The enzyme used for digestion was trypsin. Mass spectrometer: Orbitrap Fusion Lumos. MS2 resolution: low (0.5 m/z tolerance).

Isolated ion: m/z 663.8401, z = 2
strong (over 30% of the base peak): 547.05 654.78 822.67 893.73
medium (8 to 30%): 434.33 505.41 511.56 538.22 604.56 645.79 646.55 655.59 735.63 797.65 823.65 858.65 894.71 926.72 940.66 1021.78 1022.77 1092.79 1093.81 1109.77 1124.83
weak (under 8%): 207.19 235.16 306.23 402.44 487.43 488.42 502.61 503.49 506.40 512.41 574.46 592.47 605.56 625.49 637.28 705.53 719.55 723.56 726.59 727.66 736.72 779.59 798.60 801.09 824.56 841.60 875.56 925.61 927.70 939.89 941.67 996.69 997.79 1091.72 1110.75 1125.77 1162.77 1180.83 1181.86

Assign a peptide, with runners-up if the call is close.
#1 SFAQASMTTALAK (confidence 99%)

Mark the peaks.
{"b2": 235.16, "b3": 306.23, "y4": 402.44, "b4": 434.33, "b5-H2O": 487.43, "b5-NH3": 488.42, "y5": 503.49, "b5": 505.41, "b5 M+1": 506.40, "y10++": 511.56, "y11-H2O++": 538.22, "y11++": 547.05, "b6-H2O": 574.46, "b6": 592.47, "y6": 604.56, "y6 M+1": 605.56, "prec-H2O++": 654.78, "b7-H2O": 705.53, "b7": 723.56, "y7": 735.63, "y7 M+1": 736.72, "y8": 822.67, "y8 M+1": 823.65, "b8": 824.56, "y9": 893.73, "y9 M+1": 894.71, "b9": 925.61, "b10": 996.69, "y10": 1021.78, "y10 M+1": 1022.77, "b11-H2O": 1091.72, "y11": 1092.79, "y11 M+1": 1093.81, "b11": 1109.77, "b11 M+1": 1110.75, "b12-H2O": 1162.77, "b12": 1180.83, "b12 M+1": 1181.86}

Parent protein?
Isocitrate dehydrogenase [NADP] (SELMODRAFT_268459, D8SDL9), residues 192 to 204; it is shared, with other genes numbering 1.

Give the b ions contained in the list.
b2, b3, b4, b5, b6, b7, b8, b9, b10, b11 and b12.